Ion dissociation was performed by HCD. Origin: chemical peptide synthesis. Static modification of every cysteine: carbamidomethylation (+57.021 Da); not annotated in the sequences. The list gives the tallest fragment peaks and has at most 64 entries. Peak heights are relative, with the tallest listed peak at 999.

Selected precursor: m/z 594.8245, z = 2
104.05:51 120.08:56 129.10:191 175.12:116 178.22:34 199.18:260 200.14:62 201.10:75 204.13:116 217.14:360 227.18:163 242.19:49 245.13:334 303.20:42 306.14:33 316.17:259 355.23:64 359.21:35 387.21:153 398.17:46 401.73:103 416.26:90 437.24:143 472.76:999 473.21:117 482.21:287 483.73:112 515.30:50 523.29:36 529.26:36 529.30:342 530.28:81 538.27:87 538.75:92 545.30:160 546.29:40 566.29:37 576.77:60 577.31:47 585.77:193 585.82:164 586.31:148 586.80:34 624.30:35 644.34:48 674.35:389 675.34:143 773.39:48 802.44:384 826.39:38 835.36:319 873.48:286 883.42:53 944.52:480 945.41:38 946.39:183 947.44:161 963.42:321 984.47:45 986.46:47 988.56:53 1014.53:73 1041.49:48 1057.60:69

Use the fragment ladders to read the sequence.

Precursor record: m/z 594.8245 | charge 2+ | neutral mass 1187.634 Da.

y series read C-terminus first; origin at water plus a proton (19.018):
y1 175.12: +156.10 = R
y3 416.26: +241.14 = a gap (could be L/I + Q, in either order)
y4 545.30: +129.04 = E
y5 674.35: +129.05 = E
y6 802.44: +128.09 = K
y7 873.48: +71.04 = A
y8 944.52: +71.04 = A
y9 1057.60: +113.08 = L/I
The gap from the last y ion to the whole peptide (MH+) is 131.04, which corresponds to M

b series, N-terminal residue first, counted from a proton (1.007):
b2 245.13: +244.12 = a gap (could be F + P, or L/I + M, in either order)
b3 316.17: +71.04 = A
b4 387.21: +71.04 = A
b5 515.30: +128.09 = K
b6 644.34: +129.04 = E
b7 773.39: +129.05 = E
b9 1014.53: +241.14 = a gap (could be L/I + Q, in either order)
How far from the last b ion to MH+ minus water? 156.10 = R

These singly charged ions give only part of the sequence: MLAAKEE<241.14>R. I and L are not distinguished.

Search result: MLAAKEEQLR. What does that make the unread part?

241.14: QL, 241.143 by calculation
The whole peptide comes to 1187.633 Da, against 1187.634 measured.

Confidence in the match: firm
Annotation: immonium M (104.05), y1 (175.12), internal AK (200.14), a2 (217.14), b2 (245.13), b3 (316.17), a4 (359.21), b4 (387.21), y6^2+ (401.73), y3 (416.26), y7^2+ (437.24), y8^2+ (472.76), b5 (515.30), y9^2+ (529.30), y4 (545.30), precursor-H2O^2+ (585.82), precursor-NH3^2+ (586.31), b6 (644.34), y5 (674.35), b7 (773.39), y6 (802.44), y7 (873.48), y8 (944.52), b9 (1014.53), y9 (1057.60)